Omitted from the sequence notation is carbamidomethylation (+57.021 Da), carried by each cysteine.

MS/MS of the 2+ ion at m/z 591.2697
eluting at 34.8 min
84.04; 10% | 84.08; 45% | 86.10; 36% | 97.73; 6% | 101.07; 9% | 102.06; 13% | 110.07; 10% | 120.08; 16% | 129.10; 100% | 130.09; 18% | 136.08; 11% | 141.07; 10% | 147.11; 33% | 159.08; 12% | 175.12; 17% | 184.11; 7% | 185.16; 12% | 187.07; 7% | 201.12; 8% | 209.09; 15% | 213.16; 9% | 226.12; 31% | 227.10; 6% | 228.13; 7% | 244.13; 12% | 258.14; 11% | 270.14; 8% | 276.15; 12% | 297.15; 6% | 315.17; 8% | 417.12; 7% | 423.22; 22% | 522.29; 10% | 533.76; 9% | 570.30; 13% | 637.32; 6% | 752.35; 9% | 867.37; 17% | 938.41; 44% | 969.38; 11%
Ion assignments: y1 +K (147.11), y2 +E (276.15), y3 +F (423.22), y4 +V (522.29), y5 +D (637.32), y6 +D (752.35), y7 +D (867.37), y8 +A (938.41), y9++ +K (533.76), b2 +DK (244.13), b3 +A (315.17), y1-H2O (129.10), y1-NH3 (130.09), y2-H2O (258.14), b2-H2O (226.12), b2-NH3 (227.10), b3-H2O (297.15), internal AD-CO (159.08), internal AD (187.07), internal ADDD (417.12), immonium E-H2O (84.04), immonium K-NH3 (84.08), immonium E (102.06), immonium F (120.08)
Leading candidate: DKADDDVFEK
Match probability: 99%
Modifications: none | Calculated mass: 1180.5248 Da | Source protein: Eukaryotic translation initiation factor 4 gamma 3 (Eif4g3, Q80XI3) | Residues: 843-852 | Taxon: Mus musculus | Measured neutral mass: 1180.525 Da

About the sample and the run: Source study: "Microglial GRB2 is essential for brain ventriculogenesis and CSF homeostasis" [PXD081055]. The sample material stems from Mus musculus. Sample details: material: whole brain; genotype: wild type (Grb2 fl/fl control). Cleaved with trypsin. Instrument = Q Exactive Plus; fragmentation = HCD.